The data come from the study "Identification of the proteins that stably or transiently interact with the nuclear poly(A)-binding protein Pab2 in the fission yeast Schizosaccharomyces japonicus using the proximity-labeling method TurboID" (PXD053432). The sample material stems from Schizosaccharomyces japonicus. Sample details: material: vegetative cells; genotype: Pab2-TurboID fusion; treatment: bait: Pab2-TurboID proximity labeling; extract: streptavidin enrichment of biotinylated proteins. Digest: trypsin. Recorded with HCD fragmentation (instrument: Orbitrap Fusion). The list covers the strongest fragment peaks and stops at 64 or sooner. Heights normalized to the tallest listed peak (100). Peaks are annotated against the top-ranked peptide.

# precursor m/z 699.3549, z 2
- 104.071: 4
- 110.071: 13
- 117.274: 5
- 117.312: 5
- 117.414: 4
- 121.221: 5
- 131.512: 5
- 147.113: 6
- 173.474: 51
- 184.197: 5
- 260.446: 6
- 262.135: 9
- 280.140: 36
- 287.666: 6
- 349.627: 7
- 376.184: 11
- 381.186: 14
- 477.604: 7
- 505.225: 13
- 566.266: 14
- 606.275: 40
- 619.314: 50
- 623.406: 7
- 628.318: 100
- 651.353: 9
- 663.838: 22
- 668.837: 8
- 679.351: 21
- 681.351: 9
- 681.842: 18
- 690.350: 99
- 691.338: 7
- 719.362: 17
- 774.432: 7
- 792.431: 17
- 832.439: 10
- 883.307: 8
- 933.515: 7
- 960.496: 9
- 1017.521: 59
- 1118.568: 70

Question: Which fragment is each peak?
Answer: 147.113: y1, 262.135: y2, 376.184: y3, 505.225: y4, 606.275: y5, 719.362: y6, 832.439: y7, 960.496: y8, 1017.521: y9, 1118.568: y10, 628.318: y11++, 663.838: y12++, 280.140: b3, 381.186: b4, 566.266: b6, 679.351: b7, 792.431: b8, 619.314: y11-H2O++, 774.432: b8-H2O, 651.353: a7, 690.350: precursor-H2O++, 110.071: imm H

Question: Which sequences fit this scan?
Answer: AAHTGQILTENDK
ID confidence: high

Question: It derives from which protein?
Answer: RNA polymerase II degradation factor 1 (def1, B6K1K5), residues 170 to 182.

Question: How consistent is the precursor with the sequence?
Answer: Theory gives m/z 699.3546; the error is then +0.4 ppm.

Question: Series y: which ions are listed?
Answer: y1, y2, y3, y4, y5, y6, y7, y8, y9, y10, y11 and y12.